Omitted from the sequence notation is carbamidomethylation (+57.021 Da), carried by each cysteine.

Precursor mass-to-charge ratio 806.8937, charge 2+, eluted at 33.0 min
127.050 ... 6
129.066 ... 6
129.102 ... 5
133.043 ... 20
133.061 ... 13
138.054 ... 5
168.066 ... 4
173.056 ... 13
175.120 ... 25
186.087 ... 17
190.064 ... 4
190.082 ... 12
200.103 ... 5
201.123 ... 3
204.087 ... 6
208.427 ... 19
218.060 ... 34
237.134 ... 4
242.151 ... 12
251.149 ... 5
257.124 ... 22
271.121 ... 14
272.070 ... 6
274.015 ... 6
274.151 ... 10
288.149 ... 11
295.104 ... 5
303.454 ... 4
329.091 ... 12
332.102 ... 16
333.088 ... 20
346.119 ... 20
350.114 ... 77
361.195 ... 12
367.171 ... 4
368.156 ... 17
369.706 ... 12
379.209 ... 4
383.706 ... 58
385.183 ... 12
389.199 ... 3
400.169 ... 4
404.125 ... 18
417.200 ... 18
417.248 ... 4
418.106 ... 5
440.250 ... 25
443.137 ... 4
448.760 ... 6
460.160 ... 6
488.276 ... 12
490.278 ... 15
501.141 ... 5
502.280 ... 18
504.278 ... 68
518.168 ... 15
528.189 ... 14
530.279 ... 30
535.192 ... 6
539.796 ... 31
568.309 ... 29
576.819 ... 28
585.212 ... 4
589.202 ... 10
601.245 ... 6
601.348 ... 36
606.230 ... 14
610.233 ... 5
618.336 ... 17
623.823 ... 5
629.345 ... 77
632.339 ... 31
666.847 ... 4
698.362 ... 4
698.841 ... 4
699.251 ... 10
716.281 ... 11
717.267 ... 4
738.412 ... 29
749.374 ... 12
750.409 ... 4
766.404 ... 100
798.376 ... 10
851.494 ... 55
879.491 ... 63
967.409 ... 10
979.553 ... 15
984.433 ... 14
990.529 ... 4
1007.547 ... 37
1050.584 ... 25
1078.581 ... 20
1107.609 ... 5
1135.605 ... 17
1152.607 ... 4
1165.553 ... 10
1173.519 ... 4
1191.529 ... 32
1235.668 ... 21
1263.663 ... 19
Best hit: MREIVHLQAGQCGN, 50%; MREIVHIQAGQCGN, 50%
Leucine and isoleucine cannot be told apart here.
Measured neutral mass: 1611.773 Da
Fragment assignments for the leading candidate:
- b6, 766.404
- b5, 629.345
- y3, 350.114
- b8^2, 504.278
- b7, 879.491
- a7, 851.494
- b8, 1007.547
- a5, 601.348
- int CG, 218.060
- b11^2, 632.339
- b9^2, 539.796
- b4, 530.279
- a6, 738.412
- b10^2, 568.309
- a9, 1050.584
- b7^2, 440.250
- int QAG, 257.124
- a11, 1235.668
- b9, 1078.581
- y3-NH3, 333.088
- imm C(cam), 133.043
- int GQC, 346.119
- b11, 1263.663
- a4, 502.280
- b10, 1135.605
- int GQ, 186.087
- y3-H2O, 332.102
- y5-NH3, 518.168
- a8, 979.553
- b2-NH3, 271.121
- y9, 984.433
- y6, 606.230
- y1, 133.061
- y2-NH3, 173.056
- int QAGQ, 385.183
- y2, 190.082
- int LQ, 242.151
- b6-NH3, 749.374
- b2, 288.149
- y6-NH3, 589.202
- prec-NH3^2, 798.376
- y9-NH3, 967.409
- int AG, 129.066
- y5, 535.192
- y4-H2O, 460.160
- a10, 1107.609
- int QA, 200.103
- int HL, 251.149
- b11-NH3^2, 623.823
- int HLQ, 379.209
- int VH, 237.134
- b3-NH3, 400.169
- int CG-CO, 190.064
- y7-NH3, 717.267
- b8-NH3, 990.529
- a3, 389.199

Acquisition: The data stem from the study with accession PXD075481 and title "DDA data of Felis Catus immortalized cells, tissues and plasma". Sample from Felis catus. Sample conditions: material: brain tissue; health: healthy. Cleavage enzyme: trypsin. Recorded with HCD fragmentation (instrument: Q Exactive HF).